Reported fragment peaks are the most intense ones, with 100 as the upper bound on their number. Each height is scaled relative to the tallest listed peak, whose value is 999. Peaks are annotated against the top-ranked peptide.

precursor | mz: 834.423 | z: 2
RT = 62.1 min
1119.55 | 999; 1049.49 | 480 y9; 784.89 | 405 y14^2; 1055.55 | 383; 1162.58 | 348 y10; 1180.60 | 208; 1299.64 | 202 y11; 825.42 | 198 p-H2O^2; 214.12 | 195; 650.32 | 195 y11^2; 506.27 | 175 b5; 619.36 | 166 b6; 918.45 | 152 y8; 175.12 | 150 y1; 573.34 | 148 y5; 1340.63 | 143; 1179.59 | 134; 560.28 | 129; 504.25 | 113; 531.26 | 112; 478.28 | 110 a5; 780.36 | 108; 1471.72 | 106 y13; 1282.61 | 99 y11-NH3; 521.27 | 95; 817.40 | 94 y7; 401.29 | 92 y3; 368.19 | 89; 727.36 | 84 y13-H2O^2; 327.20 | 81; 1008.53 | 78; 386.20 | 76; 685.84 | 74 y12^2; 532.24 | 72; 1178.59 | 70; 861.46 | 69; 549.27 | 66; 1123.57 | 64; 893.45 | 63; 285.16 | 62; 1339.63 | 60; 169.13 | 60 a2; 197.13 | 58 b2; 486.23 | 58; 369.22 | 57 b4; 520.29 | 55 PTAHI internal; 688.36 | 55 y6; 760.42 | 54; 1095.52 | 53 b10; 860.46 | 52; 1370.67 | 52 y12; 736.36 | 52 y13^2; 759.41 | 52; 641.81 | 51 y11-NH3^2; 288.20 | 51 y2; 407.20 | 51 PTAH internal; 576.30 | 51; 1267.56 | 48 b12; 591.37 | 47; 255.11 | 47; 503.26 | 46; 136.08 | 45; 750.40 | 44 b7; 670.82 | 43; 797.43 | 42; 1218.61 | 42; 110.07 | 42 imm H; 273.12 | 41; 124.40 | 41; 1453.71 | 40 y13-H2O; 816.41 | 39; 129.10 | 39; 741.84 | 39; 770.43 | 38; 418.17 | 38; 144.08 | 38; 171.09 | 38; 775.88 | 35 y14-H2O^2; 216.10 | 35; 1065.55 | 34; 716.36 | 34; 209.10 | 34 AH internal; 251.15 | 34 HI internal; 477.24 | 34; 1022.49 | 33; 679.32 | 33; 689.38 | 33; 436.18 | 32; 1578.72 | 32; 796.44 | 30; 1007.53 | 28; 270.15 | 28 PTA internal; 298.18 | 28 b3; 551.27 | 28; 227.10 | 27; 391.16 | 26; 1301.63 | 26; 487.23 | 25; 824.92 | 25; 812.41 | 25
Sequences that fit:
  VPTAHIMTEDGDLIR | very high, 99%
Molecular formula: C71H118N20O24S | Calculated monoisotopic mass: 1666.8349 Da | Share of listed intensity explained: 46% | Measured neutral mass: 1666.831 Da | Order not fixed by the main ion series: G11-D12
Likely interfering peptide: LGNTYPEITQM[Oxidation]QTR, charge 2, m/z 834.41; its peaks: 285.16 -> b3 | 386.20 -> b4 | 549.27 -> b5 | 679.32 -> y5 | 780.36 -> y6 | 893.45 -> y7 | 1022.49 -> y8 | 1119.55 -> y9

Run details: Proteins were proteolysed with trypsin. Instrument used: Orbitrap Exploris 480. Fragmentation used: HCD.